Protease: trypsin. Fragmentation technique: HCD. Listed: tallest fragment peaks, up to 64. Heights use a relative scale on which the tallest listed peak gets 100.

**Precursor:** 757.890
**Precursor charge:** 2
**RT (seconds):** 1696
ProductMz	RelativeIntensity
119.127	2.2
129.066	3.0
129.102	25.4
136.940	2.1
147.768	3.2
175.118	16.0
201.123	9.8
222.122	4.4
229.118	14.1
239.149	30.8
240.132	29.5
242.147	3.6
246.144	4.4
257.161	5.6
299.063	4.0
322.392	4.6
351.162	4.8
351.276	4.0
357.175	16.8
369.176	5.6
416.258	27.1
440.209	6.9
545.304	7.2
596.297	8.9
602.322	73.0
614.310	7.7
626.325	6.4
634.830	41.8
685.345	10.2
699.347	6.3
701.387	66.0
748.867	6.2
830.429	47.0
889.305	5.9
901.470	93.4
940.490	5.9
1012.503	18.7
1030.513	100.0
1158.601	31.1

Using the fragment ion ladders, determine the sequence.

The precursor ion at m/z 757.890 carries charge 2+, so its neutral mass is 1513.765 Da.

y ladder from the C-terminus, baseline water + proton = 19.018:
y1 175.118: +156.100 = R
y3 416.258: +241.140 = a gap that could be L/I + Q
y4 545.304: +129.046 = E
y5 602.322: +57.018 = G
y6 701.387: +99.065 = V
y7 830.429: +129.042 = E
y8 901.470: +71.041 = A
y9 1030.513: +129.043 = E
y10 1158.601: +128.088 = K
Intact peptide (MH+) less the final y ion: 356.17 = a gap of unknown composition

For the b series, read from the N-terminus and start from a proton (1.007):
b2 229.118: +228.111 = a gap that could be D + L/I, or E + V, or M + P
b3 357.175: +128.057 = Q
b5 614.310: +257.135 = a gap that could be A + W, or E + K, or R + T
b6 685.345: +71.035 = A

So far the sequence reads [gap 228.111]QKEAEVGE[gap 241.140]R, with masses in place of the unread parts.

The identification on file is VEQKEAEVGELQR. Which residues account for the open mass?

228.111 = VE (calculated 228.111)
241.140 = LQ (calculated 241.143)
Its calculated mass is 1513.774 Da, and the precursor gives 1513.765.

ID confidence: confident, 99%
Assigned peaks:
175.118,y1
201.123,a2
229.118,b2
242.147,internal-LQ
257.161,internal-QK
357.175,b3
416.258,y3
545.304,y4
596.297,b5-H2O
602.322,y5
614.310,b5
634.830,y11-H2O^2
685.345,b6
699.347,y12-H2O^2
701.387,y6
830.429,y7
901.470,y8
1012.503,y9-H2O
1030.513,y9
1158.601,y10